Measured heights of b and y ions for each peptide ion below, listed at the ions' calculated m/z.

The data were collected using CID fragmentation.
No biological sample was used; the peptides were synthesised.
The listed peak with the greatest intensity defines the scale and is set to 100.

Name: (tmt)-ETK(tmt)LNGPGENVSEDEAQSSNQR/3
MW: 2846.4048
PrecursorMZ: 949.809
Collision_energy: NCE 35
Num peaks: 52
303.178 6 y2
359.213 10 b1
409.263 9 b3^2
417.220 6 y3
504.252 8 y4
517.729 8 y9^2
522.826 30 b5^2
551.337 9 b6^2
591.284 27 y5
599.863 4 b7^2
628.374 37 b8^2
675.300 2 y12^2
692.895 60 b9^2
719.343 18 y6
732.321 7 y13^2
749.917 99 b10^2
790.380 81 y7
796.843 5 y14^2
799.451 89 b11^2
817.518 20 b3
825.354 3 y15^2
842.967 23 b12^2
873.880 22 y16^2
902.391 16 y17^2
907.488 20 b13^2
919.423 78 y8
930.602 13 b4
959.412 5 y18^2
965.002 93 b14^2
1015.954 9 y19^2
1029.523 67 b15^2
1034.450 23 y9
1044.645 20 b5
1065.042 23 b16^2
1101.667 23 b6
1129.071 50 b17^2
1163.492 24 y10
1172.587 14 b18^2
1198.720 2 b7
1216.103 12 b19^2
1245.107 3 y21^2
1250.524 100 y11
1273.125 13 b20^2
1349.593 24 y12
1384.784 6 b9
1463.636 19 y13
1592.678 3 y14
1597.895 7 b11
1684.927 2 b12
1803.774 15 y17
1917.817 3 y18
1928.997 4 b14

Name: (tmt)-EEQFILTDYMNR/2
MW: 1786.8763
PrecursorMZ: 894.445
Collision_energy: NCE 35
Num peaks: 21
359.213 10 b1
420.202 2 y3
456.716 1 y7^2
488.255 17 b2
583.266 100 y4
616.314 22 b3
698.293 7 y5
763.382 36 b4
799.340 11 y6
876.466 40 b5
912.424 18 y7
989.551 26 b6
1025.508 14 y8
1090.598 8 b7
1172.577 15 y9
1205.625 81 b8
1300.635 13 y10
1368.688 5 b9
1429.678 10 y11
1499.729 3 b10
1613.772 6 b11

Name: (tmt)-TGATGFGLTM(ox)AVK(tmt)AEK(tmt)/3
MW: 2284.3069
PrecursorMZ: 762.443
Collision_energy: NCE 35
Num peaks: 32
331.218 9 b1
376.276 33 y1
388.239 6 b2
459.276 15 b3
505.318 16 y2
516.845 11 y5^2
552.363 14 y6^2
560.324 12 b4
576.355 35 y3
617.346 15 b5
625.881 7 y7^2
676.405 8 y8^2
732.947 2 y9^2
764.414 6 b6
821.435 20 b7
834.992 4 y11^2
855.487 31 b13^2
863.502 17 y12^2
891.005 17 b14^2
914.026 18 y13^2
933.613 35 y4
934.520 30 b8
949.545 3 y14^2
955.526 20 b15^2
978.055 23 y15^2
1032.682 100 y5
1035.567 14 b9
1103.719 9 y6
1182.603 2 b10
1253.640 3 b11
1351.802 1 y8
1352.708 5 b12

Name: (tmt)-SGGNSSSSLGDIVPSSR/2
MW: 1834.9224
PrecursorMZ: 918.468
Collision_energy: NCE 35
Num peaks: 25
317.202 3 b1
374.224 2 b2
431.245 2 b3
446.236 33 y4
545.288 20 b4
632.320 7 b5
658.388 100 y6
719.352 8 b6
773.415 4 y7
806.384 7 b7
830.437 13 y8
893.416 9 b8
943.521 5 y9
1006.500 11 b9
1030.553 8 y10
1063.522 6 b10
1117.585 9 y11
1178.549 100 b11
1204.617 9 y12
1291.633 29 b12
1390.701 44 b13
1405.692 2 y14
1462.713 3 y15
1519.735 7 y16
1661.818 4 b16

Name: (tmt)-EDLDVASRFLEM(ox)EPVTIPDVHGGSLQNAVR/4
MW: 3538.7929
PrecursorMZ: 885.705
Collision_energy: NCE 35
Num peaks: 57
359.213 2 b1
459.267 4 y4
474.240 9 b2
519.776 39 y10^2
558.298 4 b8^2
569.310 46 y11^2
587.324 7 b3
626.823 4 y12^2
631.833 4 b9^2
675.350 39 y13^2
679.346 2 y19^3
688.375 15 b10^2
700.410 7 y6
702.351 26 b4
722.360 2 y20^3
731.892 7 y14^2
752.896 22 b11^2
760.055 4 y21^3
782.416 6 y15^2
787.442 9 y7
801.419 7 b5
809.078 4 y22^3
826.414 17 b12^2
831.950 7 y16^2
844.464 26 y8
861.111 9 y23^3
872.456 22 b6
890.935 33 b13^2
899.453 9 b22^3
901.485 85 y9
913.801 2 y25^3
918.460 7 b23^3
939.461 4 b14^2
944.997 4 y18^2
947.471 26 b24^3
959.488 4 b7
985.166 6 y27^3
988.995 30 b15^2
1018.515 4 y19^2
1022.861 4 y28^3
1027.852 7 b26^3
1038.544 26 y10
1039.519 43 b16^2
1061.203 4 y29^3
1065.866 4 b27^3
1089.545 9 b28^3
1096.061 35 b17^2
1122.568 13 b29^3
1137.612 6 y11
1202.101 100 b19^2
1251.635 33 b20^2
1252.639 15 y12
1349.692 43 y13
1377.186 2 b23^2
1462.776 2 y14
1504.785 2 b11
1563.824 2 y15

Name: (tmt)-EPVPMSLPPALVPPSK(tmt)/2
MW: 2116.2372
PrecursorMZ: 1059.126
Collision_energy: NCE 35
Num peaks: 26
359.213 5 b1
376.276 3 y1
456.266 2 b2
463.308 4 y2
555.334 11 b3
560.361 9 y3
567.858 3 y9^2
657.413 100 y4
756.482 7 y5
781.963 2 y13^2
783.427 5 b5
869.566 2 y6
870.459 14 b6
880.023 2 y15^2
940.603 2 y7
983.543 44 b7
1037.656 4 y8
1080.596 2 b8
1134.708 43 y9
1247.792 2 y10
1248.686 4 b10
1334.824 2 y11
1361.770 9 b11
1460.838 41 b12
1562.918 7 y13
1759.039 3 y15

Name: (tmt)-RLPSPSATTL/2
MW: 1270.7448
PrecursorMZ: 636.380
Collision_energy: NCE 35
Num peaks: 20
233.150 7 y2
334.197 2 y3
386.271 14 b1
390.750 1 b5^2
405.234 1 y4
434.266 14 b6^2
469.785 20 b7^2
499.355 15 b2
520.309 62 b8^2
570.832 100 b9^2
589.319 15 y6
596.408 3 b3
676.351 1 y7
683.440 12 b4
773.404 8 y8
867.525 6 b6
886.488 5 y9
938.562 16 b7
1039.610 12 b8
1140.657 1 b9

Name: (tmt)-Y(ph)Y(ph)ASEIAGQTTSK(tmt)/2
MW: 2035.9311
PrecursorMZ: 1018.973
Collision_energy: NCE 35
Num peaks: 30
376.276 44 y1
425.745 2 y6^2
463.308 17 y2
473.200 17 b1
517.806 3 y8^2
564.355 16 y3
582.327 1 y9^2
625.843 2 y10^2
661.362 2 y11^2
665.403 31 y4
716.230 11 b2
782.877 4 y12^2
787.267 15 b3
793.462 16 y5
850.483 60 y6
874.299 9 b4
921.520 100 y7
1003.341 27 b5
1034.604 31 y8
1116.425 50 b6
1163.647 14 y9
1187.462 42 b7
1244.484 12 b8
1250.679 14 y10
1321.716 7 y11
1372.542 22 b9
1473.590 3 b10
1564.746 11 y12
1574.638 2 b11
1661.670 4 b12

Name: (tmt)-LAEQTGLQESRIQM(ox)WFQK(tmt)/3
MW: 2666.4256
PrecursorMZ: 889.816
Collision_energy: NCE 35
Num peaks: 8
376.276 33 y1
543.334 33 b3
734.900 100 y9^2
837.482 33 y4
1063.057 33 y15^2
1163.097 100 y17^2
1199.647 67 b9
1225.660 67 y7